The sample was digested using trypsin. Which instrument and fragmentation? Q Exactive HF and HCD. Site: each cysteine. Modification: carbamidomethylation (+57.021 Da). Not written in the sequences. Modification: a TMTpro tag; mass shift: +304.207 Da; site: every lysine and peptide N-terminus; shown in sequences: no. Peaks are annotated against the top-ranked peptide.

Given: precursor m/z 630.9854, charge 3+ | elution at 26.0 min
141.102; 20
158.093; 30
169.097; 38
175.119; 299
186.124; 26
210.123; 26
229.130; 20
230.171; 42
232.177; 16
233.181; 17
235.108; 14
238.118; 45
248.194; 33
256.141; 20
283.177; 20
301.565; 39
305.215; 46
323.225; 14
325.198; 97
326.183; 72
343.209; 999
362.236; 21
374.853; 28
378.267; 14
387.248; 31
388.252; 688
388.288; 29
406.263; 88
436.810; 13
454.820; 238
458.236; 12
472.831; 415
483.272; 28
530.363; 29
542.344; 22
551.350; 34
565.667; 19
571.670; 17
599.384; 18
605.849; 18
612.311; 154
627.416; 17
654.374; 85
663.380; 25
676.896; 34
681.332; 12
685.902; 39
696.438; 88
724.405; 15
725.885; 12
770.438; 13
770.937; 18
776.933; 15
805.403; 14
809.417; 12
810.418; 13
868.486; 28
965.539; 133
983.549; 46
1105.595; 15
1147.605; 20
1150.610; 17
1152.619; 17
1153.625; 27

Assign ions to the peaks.
343.209 = y3; 175.119 = y1; 612.311 = y6; 325.198 = y3-H2O; 654.374 = y10-H3PO4(2+); 326.183 = y3-NH3; 305.215 = intact tag; 158.093 = y1-NH3; 229.130 = y2-NH3; 605.849 = y9-H3PO4(2+); 627.416 = int PPK; 681.332 = y7-H3PO4; 725.885 = b8-H3PO4(2+); 458.236 = y4

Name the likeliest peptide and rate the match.
T[Phospho]PPKS[Phospho]PGDPAR
Confidence: near certain, 99%